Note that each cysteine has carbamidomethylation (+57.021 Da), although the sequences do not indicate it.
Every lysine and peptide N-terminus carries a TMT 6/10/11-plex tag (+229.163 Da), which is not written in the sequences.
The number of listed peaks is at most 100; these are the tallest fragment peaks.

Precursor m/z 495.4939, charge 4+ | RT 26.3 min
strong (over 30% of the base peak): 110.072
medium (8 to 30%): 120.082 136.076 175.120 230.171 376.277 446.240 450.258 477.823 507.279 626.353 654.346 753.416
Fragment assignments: 175.12 y1, 446.24 y4, 450.26 b2, 507.28 b3, 654.35 b4, 753.42 b5, 626.35 a4, 110.07 immonium H, 120.08 immonium F, 136.08 immonium Y, 230.17 intact tag
Peptide: GYGFVHFETHEAAER (probable)
PTMs: only the fixed ones
Elemental formula: C87[13C]4H128N23[15N]O26
Backbone bonds with an ion: 6 of 14
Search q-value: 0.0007
Organism: Danio rerio
Stretches of unproven order: G1-Y2, H6-E11, A12-E14

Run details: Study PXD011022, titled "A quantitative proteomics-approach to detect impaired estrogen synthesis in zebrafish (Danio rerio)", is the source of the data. Organism(s): Danio rerio. Sample conditions: material: testis; time: 21 days exposure. Proteins were subjected to digestion with trypsin. Spectra were acquired on Q Exactive.